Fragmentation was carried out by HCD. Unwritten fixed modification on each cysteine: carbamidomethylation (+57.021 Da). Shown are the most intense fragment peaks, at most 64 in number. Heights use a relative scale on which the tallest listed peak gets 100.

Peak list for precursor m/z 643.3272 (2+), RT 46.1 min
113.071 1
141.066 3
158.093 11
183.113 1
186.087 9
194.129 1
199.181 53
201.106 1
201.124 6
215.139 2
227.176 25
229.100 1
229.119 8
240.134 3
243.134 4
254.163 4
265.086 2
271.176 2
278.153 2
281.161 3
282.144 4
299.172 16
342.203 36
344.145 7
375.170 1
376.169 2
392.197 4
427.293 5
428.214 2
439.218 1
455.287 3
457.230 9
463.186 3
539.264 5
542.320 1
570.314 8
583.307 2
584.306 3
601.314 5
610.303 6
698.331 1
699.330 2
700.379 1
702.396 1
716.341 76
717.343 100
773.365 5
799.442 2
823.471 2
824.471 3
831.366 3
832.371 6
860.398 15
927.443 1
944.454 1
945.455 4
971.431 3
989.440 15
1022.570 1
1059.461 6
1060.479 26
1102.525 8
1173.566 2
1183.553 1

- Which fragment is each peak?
  199.181 a2, 227.176 b2, 265.086 y2, 342.203 b3, 344.145 int DLD, 427.293 a4, 455.287 b4, 457.230 int LDLD, 463.186 y4, 542.320 a5, 570.314 b5, 583.307 int PRPTM, 698.331 y6-H2O, 716.341 y6, 823.471 b7, 831.366 y7, 944.454 y8

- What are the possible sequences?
  1. LLDLDPRPTMD (prob. 0.99)

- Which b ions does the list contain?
  b2, b3, b4, b5 and b7.